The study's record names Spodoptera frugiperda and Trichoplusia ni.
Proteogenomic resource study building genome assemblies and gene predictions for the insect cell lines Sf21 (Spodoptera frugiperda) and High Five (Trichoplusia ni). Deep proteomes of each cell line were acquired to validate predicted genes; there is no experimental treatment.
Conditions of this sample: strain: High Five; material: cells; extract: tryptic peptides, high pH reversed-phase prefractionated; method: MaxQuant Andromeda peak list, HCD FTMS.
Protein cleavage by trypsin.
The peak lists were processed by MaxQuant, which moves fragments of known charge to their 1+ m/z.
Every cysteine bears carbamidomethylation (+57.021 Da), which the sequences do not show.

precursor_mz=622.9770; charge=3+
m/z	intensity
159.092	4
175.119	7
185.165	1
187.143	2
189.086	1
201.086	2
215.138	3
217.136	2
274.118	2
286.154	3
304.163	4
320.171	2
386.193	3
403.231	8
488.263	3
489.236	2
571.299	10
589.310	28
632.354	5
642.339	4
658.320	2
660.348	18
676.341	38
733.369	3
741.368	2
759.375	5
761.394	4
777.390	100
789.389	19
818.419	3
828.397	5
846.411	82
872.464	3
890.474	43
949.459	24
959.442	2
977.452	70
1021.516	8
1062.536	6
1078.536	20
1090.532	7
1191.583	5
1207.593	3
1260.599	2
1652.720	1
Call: RYPATAEGMITSWVER (99%)
PTMs: none
Elemental formula: C82H127N23O25S
Precursor error: -0.1 ppm
Matched intensity: 97%
Bonds covered: 12 of 15
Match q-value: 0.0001
Order taken from the database: R1-Y2, P3-A4, S12-W13
Peak identities:
159.092	4	Imm-W
175.119	7	y1
185.165	1	n/a
187.143	2	int(IT-CO)
189.086	1	int(TS)
201.086	2	int(AE)
215.138	3	int(IT)
217.136	2	n/a
274.118	2	int(SW)
286.154	3	y2-H2O
304.163	4	y2
320.171	2	b2
386.193	3	b7-H2O++
403.231	8	y3
488.263	3	b4
489.236	2	n/a
571.299	10	b5-H2O
589.310	28	b5
632.354	5	a6
642.339	4	b6-H2O
658.320	2	n/a
660.348	18	b6
676.341	38	y5
733.369	3	n/a
741.368	2	n/a
759.375	5	y6-H2O
761.394	4	a7
777.390	100	y6
789.389	19	b7
818.419	3	a8
828.397	5	b8-H2O
846.411	82	b8
872.464	3	y7-H2O
890.474	43	y7
949.459	24	a9
959.442	2	b9-H2O
977.452	70	b9
1021.516	8	y8
1062.536	6	a10
1078.536	20	y9
1090.532	7	b10
1191.583	5	b11
1207.593	3	n/a
1260.599	2	b12-H2O
1652.720	1	n/a